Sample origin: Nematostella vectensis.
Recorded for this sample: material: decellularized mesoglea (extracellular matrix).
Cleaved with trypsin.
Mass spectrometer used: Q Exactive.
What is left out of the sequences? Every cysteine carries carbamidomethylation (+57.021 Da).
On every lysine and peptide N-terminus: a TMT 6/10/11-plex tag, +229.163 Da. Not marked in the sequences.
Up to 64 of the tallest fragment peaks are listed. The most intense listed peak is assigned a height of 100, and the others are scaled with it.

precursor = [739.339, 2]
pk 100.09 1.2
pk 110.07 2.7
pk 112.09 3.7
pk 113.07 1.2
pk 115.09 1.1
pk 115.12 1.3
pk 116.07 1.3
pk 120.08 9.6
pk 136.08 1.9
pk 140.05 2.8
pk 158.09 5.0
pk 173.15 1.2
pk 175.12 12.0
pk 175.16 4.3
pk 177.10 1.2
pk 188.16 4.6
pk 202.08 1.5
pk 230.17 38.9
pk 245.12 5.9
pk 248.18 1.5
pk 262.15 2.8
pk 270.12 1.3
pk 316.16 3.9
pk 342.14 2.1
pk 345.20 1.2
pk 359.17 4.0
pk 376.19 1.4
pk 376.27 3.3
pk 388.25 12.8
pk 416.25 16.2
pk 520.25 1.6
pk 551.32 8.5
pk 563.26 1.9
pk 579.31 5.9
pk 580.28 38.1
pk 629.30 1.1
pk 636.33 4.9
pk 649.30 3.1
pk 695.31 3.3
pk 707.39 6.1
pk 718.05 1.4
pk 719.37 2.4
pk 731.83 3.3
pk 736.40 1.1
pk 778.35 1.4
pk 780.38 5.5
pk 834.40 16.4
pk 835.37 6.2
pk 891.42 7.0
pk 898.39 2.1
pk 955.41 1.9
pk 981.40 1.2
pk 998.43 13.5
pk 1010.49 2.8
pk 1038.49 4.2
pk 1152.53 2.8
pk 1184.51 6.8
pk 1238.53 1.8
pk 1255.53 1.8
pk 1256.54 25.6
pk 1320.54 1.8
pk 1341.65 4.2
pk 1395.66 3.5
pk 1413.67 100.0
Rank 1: WYGM(+15.99)DGFNSR
Posterior probability: 0.99
Modified residues: oxidation on M4
Formula: C63[13C]4H93N16[15N]O19S
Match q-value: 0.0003
Species: Nematostella vectensis
Measured neutral mass: 1476.663 Da
Residues the ladder does not order: none
Ions assigned: 112.09 -> imm. R-NH3 | 120.08 -> imm. F | 136.08 -> imm. Y | 158.09 -> y1-NH3 | 175.12 -> y1 | 230.17 -> tag ion | 245.12 -> y2-NH3 | 262.15 -> y2 | 359.17 -> y3-NH3 | 376.19 -> y3 | 388.25 -> a1 | 416.25 -> b1 | 551.32 -> a2 | 563.26 -> y5-NH3 | 579.31 -> b2 | 580.28 -> y5 | 636.33 -> b3 | 695.31 -> y6 | 719.37 -> b4-CH4SO | 778.35 -> y7-CH4SO | 834.40 -> b5-CH4SO | 835.37 -> y8-CH4SO | 891.42 -> b6-CH4SO | 898.39 -> b5 | 955.41 -> b6 | 998.43 -> y9-CH4SO | 1038.49 -> b7-CH4SO | 1152.53 -> b8-CH4SO